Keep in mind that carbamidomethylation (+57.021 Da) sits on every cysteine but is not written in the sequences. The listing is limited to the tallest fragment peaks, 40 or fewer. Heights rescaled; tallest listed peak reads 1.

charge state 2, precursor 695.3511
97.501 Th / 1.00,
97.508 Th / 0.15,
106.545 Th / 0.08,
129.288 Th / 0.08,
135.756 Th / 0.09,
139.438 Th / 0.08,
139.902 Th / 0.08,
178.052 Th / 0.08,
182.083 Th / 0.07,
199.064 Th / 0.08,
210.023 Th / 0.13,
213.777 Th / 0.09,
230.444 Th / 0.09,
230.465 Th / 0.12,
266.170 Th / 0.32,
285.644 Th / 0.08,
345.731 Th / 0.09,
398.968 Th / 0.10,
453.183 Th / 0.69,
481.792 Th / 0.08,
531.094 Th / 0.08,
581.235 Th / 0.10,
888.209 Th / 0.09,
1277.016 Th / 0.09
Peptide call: MYSAGARGRHGAR, 0.60; else anything else, 0.40
Observed mass: 1388.688 Da
Peaks accounted for: {"b4": 453.183, "b6": 581.235}

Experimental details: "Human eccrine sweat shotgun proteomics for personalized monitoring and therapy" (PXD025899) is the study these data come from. The analysed material came from Homo sapiens. Sample details: run type: pooled QC. Enzyme used for proteolysis: trypsin. The measurements used Q Exactive Plus as the mass spectrometer and HCD for fragmentation.